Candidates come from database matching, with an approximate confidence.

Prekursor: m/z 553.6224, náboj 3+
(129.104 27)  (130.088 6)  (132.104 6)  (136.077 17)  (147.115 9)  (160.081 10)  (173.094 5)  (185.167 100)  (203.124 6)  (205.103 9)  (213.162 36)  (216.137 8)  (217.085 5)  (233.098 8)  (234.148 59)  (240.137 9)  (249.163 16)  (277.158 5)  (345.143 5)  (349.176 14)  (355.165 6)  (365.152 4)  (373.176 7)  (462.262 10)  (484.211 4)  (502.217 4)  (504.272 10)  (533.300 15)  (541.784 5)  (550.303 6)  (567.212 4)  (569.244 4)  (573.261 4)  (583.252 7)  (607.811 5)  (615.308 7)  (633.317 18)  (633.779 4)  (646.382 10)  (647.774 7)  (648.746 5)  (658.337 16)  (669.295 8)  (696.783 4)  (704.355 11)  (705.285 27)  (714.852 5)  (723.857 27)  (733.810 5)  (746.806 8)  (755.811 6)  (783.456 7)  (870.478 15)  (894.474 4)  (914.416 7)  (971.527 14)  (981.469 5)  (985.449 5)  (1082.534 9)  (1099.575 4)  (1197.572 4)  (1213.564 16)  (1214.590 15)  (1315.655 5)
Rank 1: LVMTDQTSHLALDSK
ID confidence: very high, 99%
Modified residues: none | Molecular formula: C70H119N19O25S | Precursor mass error: +6.5 ppm | Cleavages seen: 12 of 14 | From protein: Integrin beta-8 (ITGB8, P26012) | Position in protein: 281-295 | Organism: Homo sapiens | Neutral mass: 1657.845 Da | Stretches of unproven order: L1-V2, S8-H9
Annotated peaks:
(129.104 27) [y1-H2O]  (130.088 6) [y1-NH3]  (132.104 6) [unassigned]  (136.077 17) [unassigned]  (147.115 9) [y1]  (160.081 10) [unassigned]  (173.094 5) [unassigned]  (185.167 100) [a2]  (203.124 6) [unassigned]  (205.103 9) [internal-MT-CO]  (213.162 36) [b2]  (216.137 8) [y2-H2O]  (217.085 5) [internal-TD]  (233.098 8) [internal-MT]  (234.148 59) [y2]  (240.137 9) [unassigned]  (249.163 16) [unassigned]  (277.158 5) [unassigned]  (345.143 5) [internal-TDQ]  (349.176 14) [y3]  (355.165 6) [unassigned]  (365.152 4) [unassigned]  (373.176 7) [unassigned]  (462.262 10) [y4]  (484.211 4) [unassigned]  (502.217 4) [unassigned]  (504.272 10) [unassigned]  (533.300 15) [y5]  (541.784 5) [y10-NH3²⁺]  (550.303 6) [y10²⁺]  (567.212 4) [unassigned]  (569.244 4) [unassigned]  (573.261 4) [unassigned]  (583.252 7) [unassigned]  (607.811 5) [y11²⁺]  (615.308 7) [unassigned]  (633.317 18) [unassigned]  (633.779 4) [unassigned]  (646.382 10) [y6]  (647.774 7) [unassigned]  (648.746 5) [unassigned]  (658.337 16) [y12²⁺]  (669.295 8) [unassigned]  (696.783 4) [unassigned]  (704.355 11) [b13-H2O²⁺]  (705.285 27) [unassigned]  (714.852 5) [y13-H2O²⁺]  (723.857 27) [y13²⁺]  (733.810 5) [unassigned]  (746.806 8) [unassigned]  (755.811 6) [unassigned]  (783.456 7) [unassigned]  (870.478 15) [y8]  (894.474 4) [unassigned]  (914.416 7) [unassigned]  (971.527 14) [y9]  (981.469 5) [unassigned]  (985.449 5) [unassigned]  (1082.534 9) [unassigned]  (1099.575 4) [unassigned]  (1197.572 4) [unassigned]  (1213.564 16) [unassigned]  (1214.590 15) [unassigned]  (1315.655 5) [y12]

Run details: Sample source (organism): Homo sapiens. Tandem mass spectra were obtained by HCD.